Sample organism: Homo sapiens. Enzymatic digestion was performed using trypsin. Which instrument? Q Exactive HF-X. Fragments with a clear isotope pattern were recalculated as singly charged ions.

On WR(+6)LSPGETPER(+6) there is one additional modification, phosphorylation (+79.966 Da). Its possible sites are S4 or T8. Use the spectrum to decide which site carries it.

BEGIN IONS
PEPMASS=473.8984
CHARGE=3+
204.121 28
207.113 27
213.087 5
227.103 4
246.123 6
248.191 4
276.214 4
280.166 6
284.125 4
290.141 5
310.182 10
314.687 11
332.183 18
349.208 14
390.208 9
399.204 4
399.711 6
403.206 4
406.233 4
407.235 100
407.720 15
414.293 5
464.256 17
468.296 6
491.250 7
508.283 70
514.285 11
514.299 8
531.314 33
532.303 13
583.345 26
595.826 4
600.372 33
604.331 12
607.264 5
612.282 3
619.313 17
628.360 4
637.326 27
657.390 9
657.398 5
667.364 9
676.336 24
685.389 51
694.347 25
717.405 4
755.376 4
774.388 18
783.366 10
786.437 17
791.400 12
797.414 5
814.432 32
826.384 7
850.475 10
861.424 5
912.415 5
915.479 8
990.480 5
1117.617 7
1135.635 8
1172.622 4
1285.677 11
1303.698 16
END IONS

Looking at y4 at 508.283, y5 at 637.326 and y6 at 694.347, the match is with S4, not with T8. Site: S4. Peptide: WR(+6)LS(ph)PGETPER(+6).

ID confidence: 99%
What each peak is:
310.182 → y2 +ER(+6)
407.235 → y3 +P
204.121 → y3²⁺
508.283 → y4 +T
637.326 → y5 +E
694.347 → y6 +G
791.400 → y7 +P
349.208 → b2 +WR(+6)
783.366 → b6
912.415 → b7 +E
390.208 → y3-NH3
619.313 → y5-H2O
676.336 → y6-H2O
1135.635 → y10-H3PO4
332.183 → b2-NH3
531.314 → b4-H3PO4
314.687 → b5-H3PO4²⁺
685.389 → b6-H3PO4
814.432 → b7-H3PO4
407.720 → b7-H3PO4²⁺
915.479 → b8-H3PO4
755.376 → a6
227.103 → int PE
276.214 → int R(+6)L
284.125 → int PGE